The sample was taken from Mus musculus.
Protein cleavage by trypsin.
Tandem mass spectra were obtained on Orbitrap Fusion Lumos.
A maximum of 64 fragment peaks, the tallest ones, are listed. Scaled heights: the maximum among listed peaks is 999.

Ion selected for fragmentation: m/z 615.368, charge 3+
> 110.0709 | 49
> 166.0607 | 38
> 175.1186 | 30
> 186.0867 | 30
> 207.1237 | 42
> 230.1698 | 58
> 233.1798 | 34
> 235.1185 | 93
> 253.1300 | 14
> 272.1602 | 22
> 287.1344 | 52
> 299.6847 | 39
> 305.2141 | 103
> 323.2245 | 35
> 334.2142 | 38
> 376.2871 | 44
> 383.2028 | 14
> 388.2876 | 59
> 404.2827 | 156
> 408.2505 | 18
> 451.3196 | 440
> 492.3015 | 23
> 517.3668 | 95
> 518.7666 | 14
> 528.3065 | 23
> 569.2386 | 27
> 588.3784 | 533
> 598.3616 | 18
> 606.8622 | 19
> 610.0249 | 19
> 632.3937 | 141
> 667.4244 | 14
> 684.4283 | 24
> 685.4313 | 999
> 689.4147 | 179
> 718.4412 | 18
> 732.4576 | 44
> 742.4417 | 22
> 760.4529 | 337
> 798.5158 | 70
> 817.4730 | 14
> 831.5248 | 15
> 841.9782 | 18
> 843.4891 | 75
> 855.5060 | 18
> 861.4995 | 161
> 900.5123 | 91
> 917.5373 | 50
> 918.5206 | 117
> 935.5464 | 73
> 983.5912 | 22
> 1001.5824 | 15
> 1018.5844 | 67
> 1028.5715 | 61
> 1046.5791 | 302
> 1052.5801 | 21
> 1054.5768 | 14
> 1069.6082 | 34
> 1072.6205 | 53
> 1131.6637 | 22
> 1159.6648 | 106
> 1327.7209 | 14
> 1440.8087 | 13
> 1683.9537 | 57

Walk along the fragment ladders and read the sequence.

For precursor m/z 615.368 and charge 3+: neutral mass 1843.082 Da.

With water plus a proton (19.018) as the starting point, the y ladder from the C-terminus reads:
y1 451.3196: +432.3018 = K(+304.21)
y2 588.3784: +137.0588 = H
y3 685.4313: +97.0529 = P
y4 798.5158: +113.0845 = L/I
y6 983.5912: +185.0754 = a mass that would fit A + N, or G + Q
y? 1327.7209: +344.1297 = unidentified residues
y? 1440.8087: +113.0878 = L/I
The last y ion falls 403.28 short of MH+, which corresponds to V with the terminal +304.21

b-ion ladder, read starting at the N-terminus, from a single proton (1.007):
b1 404.2827: +403.2754 = V with the terminal +304.21
b2 517.3668: +113.0841 = L/I
b3 632.3937: +115.0269 = D
b4 689.4147: +57.0210 = G
b5 760.4529: +71.0382 = A
b6 861.4995: +101.0466 = T
b7 918.5206: +57.0211 = G
b8 1046.5791: +128.0585 = Q
b9 1159.6648: +113.0857 = L/I
Last b ion to whole peptide (MH+, less water): 666.41 = unidentified residues

The match is (tmtpro)-VIDGATGQLPHK(tmtpro) (calculated mass 1843.081 Da). The steps do not tell L from I, so the letters chosen there are not shown by the ladders.

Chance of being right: 0.99
Ion assignments: [(110.0709, "imm H"), (186.0867, "GQ internal"), (207.1237, "PH-CO internal"), (235.1185, "PH internal"), (287.1344, "TGQ internal"), (305.2141, "tag ion"), (376.2871, "a1"), (404.2827, "b1"), (451.3196, "y1"), (492.3015, "y6^2"), (517.3668, "b2"), (588.3784, "y2"), (632.3937, "b3"), (667.4244, "y3-H2O"), (685.4313, "y3"), (689.4147, "b4"), (732.4576, "a5"), (742.4417, "b5-H2O"), (760.4529, "b5"), (798.5158, "y4"), (843.4891, "b6-H2O"), (861.4995, "b6"), (900.5123, "b7-H2O"), (918.5206, "b7"), (983.5912, "y6"), (1018.5844, "a8"), (1028.5715, "b8-H2O"), (1046.5791, "b8"), (1131.6637, "a9"), (1159.6648, "b9"), (1327.7209, "y10"), (1440.8087, "y11")]